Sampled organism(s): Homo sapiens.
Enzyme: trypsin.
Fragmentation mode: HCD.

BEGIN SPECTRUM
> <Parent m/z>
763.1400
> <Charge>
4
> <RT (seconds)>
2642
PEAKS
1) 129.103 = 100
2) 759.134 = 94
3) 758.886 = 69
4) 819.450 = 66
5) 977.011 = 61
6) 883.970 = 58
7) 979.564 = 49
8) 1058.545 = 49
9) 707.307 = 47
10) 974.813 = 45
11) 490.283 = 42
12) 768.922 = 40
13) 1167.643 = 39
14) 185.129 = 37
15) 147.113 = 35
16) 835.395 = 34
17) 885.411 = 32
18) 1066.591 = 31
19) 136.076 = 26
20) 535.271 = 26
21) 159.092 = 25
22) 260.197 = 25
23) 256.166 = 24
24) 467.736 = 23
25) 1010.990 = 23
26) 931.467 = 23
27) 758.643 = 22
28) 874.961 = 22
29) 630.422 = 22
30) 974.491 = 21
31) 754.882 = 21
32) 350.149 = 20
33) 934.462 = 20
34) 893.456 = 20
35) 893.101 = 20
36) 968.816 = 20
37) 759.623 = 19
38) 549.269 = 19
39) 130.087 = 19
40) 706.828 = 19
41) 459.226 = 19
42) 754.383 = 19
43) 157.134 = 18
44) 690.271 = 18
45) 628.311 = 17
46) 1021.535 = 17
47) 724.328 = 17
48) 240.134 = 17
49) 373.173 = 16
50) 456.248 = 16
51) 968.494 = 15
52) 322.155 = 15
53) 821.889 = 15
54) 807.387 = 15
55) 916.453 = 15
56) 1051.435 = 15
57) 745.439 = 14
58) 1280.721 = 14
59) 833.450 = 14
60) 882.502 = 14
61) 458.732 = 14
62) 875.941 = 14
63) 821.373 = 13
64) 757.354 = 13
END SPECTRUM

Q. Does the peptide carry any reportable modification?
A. No, none to report.

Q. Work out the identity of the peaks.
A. y1 (147.11), y2 (260.20), y5 (630.42), y6 (745.44), y7 (882.50), y8 (979.56), y8(2+) (490.28), y9 (1066.59), y10 (1167.64), y11 (1280.72), y14(2+) (768.92), y15(2+) (819.45), y16(2+) (883.97), y17(2+) (977.01), y18(2+) (1058.55), y24(3+) (931.47), y25(3+) (974.49), b3 (373.17), b6 (707.31), b7 (835.40), b8 (934.46), b8(2+) (467.74), b9(2+) (549.27), b11(2+) (706.83), b12(2+) (757.35), b14(2+) (821.37), b15(2+) (885.41), b16(3+) (628.31), b21(3+) (807.39), b23(3+) (893.10), b25(3+) (968.49), y1-H2O (129.10), y1-NH3 (130.09), y16-H2O(2+) (874.96), b2-H2O (240.13), b6-NH3 (690.27), b8-H2O (916.45), b8-H2O(2+) (458.73), b8-NH3(2+) (459.23), parent-H2O(4+) (758.64), parent-NH3(4+) (758.89), int SPH (322.16), int YW (350.15), Y immonium (136.08), W immonium (159.09), parent-NH3(4+) M+1 (759.13)

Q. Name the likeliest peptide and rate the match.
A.
1. KEDNGYKVYWETGAQITSPHDKEILK [0.99]

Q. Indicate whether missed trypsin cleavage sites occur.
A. Yes; the enzyme missed 3, after K1, K7 and K22.

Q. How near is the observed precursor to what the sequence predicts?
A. Calculation gives m/z 763.1371, hence an error of +3.8 ppm.

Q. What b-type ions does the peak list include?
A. b3, b6, b7, b8, b9, b11, b12, b14, b15, b16, b21, b23 and b25.

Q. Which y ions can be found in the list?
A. y1, y2, y5, y6, y7, y8, y9, y10, y11, y14, y15, y16, y17, y18, y24 and y25.